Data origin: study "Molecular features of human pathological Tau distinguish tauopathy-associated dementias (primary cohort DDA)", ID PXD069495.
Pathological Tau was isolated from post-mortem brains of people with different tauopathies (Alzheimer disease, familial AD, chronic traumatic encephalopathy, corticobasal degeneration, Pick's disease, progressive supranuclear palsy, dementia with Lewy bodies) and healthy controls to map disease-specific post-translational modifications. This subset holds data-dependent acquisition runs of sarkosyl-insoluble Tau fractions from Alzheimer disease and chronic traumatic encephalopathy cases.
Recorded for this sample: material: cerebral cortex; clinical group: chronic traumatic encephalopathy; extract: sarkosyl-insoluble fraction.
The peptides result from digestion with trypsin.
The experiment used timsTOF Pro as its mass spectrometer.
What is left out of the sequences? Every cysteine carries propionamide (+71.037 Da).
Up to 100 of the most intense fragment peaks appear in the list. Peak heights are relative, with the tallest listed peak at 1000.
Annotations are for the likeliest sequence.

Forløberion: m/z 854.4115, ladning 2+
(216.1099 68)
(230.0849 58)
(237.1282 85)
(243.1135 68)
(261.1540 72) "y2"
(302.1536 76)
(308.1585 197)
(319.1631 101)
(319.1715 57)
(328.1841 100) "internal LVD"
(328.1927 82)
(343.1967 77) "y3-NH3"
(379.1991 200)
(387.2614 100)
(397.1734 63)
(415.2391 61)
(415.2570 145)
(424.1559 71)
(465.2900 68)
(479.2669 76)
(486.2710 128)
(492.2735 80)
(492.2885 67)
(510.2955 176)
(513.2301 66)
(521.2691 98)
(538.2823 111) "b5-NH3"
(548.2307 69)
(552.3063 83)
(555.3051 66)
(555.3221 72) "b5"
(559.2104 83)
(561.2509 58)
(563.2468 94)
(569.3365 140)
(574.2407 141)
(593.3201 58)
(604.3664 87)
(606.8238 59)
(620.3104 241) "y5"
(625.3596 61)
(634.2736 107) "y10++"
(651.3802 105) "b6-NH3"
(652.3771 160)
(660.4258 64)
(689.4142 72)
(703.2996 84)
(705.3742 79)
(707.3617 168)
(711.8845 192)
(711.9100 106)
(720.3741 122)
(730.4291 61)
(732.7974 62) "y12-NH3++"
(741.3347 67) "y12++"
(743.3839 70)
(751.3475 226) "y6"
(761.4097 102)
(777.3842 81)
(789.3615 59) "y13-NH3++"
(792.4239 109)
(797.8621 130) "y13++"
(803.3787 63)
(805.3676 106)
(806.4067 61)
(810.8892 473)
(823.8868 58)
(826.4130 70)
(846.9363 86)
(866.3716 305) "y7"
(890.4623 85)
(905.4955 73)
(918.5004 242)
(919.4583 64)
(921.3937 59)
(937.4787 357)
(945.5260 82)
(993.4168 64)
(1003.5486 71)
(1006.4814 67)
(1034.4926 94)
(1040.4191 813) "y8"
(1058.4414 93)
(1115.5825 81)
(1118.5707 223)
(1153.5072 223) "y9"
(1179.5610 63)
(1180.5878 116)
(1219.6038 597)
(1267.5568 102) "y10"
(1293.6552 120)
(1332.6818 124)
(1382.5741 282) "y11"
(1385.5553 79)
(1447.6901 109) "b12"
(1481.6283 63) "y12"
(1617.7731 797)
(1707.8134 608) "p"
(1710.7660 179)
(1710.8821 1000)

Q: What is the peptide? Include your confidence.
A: ILVDNLCDMEMVNK
Confidence: very strong

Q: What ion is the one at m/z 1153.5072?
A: Ion y9 is the peak at m/z 1153.5072: the last 9 residues (LCDMEMVNK), charge 1+.